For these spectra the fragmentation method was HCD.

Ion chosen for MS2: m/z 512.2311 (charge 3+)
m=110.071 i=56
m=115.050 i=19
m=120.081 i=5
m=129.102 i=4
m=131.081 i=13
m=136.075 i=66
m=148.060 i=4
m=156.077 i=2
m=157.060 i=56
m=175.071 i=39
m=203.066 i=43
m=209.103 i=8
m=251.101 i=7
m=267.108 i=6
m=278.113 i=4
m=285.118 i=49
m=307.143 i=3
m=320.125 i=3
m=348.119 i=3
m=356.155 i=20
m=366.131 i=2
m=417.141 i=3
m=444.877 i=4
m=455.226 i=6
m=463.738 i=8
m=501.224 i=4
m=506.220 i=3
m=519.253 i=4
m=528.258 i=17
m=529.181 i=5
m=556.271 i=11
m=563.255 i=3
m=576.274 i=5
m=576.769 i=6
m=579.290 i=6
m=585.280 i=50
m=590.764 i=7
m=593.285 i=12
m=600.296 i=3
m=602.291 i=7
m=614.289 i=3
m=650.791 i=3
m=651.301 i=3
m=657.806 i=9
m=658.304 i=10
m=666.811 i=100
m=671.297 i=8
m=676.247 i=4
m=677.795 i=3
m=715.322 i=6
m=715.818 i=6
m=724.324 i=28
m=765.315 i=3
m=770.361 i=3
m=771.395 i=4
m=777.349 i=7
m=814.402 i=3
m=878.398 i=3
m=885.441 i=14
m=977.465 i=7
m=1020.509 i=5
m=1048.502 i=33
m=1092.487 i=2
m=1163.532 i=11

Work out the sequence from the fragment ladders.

Precursor neutral mass is 1533.671 Da (m/z 512.2311, charge state 3+).

y ions in order from the C-terminus, measured from water plus a proton (19.018):
y1 148.060: +129.042 = E
y2 285.118: +137.058 = H
y3 356.155: +71.037 = A
y4 455.226: +99.071 = V
y5 556.271: +101.045 = T
y6 671.297: +115.026 = D
y7 770.361: +99.064 = V
MH+ minus the last y ion: 764.32 = a gap (residues unknown)

b-ion ladder, read starting at the N-terminus, from a single proton (1.007):
b2 203.066: +202.059 = perhaps A + M, or C + V, or D + S (order unknown)
b3 366.131: +163.065 = Y
b(n) 765.315: +399.184 = a gap (residues unknown)

That gives [gap 202.059]Y[gap 399.184]VDTVAHE; these steps do not settle the rest.

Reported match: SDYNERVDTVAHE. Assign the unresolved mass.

202.059 = SD (calculated 202.059)
399.184 = NER (calculated 399.187)
Peptide mass: 1533.670 Da (calculated).

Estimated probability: 99%
Fragment ions: [(110.071, "imm(H)"), (136.075, "imm(Y)"), (148.060, "y(1)"), (175.071, "a(2)"), (203.066, "b(2)"), (209.103, "int AH"), (267.108, "y(2)-H2O"), (278.113, "int YN"), (285.118, "y(2)"), (348.119, "b(3)-H2O"), (356.155, "y(3)"), (366.131, "b(3)"), (444.877, "y(11) 3+"), (455.226, "y(4)"), (463.738, "y(8) 2+"), (519.253, "y(9)-H2O 2+"), (528.258, "y(9) 2+"), (556.271, "y(5)"), (563.255, "int YNER"), (576.274, "y(10)-H2O 2+"), (576.769, "y(10)-NH3 2+"), (585.280, "y(10) 2+"), (657.806, "y(11)-H2O 2+"), (658.304, "y(11)-NH3 2+"), (666.811, "y(11) 2+"), (671.297, "y(6)"), (715.322, "y(12)-H2O 2+"), (715.818, "y(12)-H2O 2+ M+1"), (724.324, "y(12) 2+"), (765.315, "b(6)"), (770.361, "y(7)")]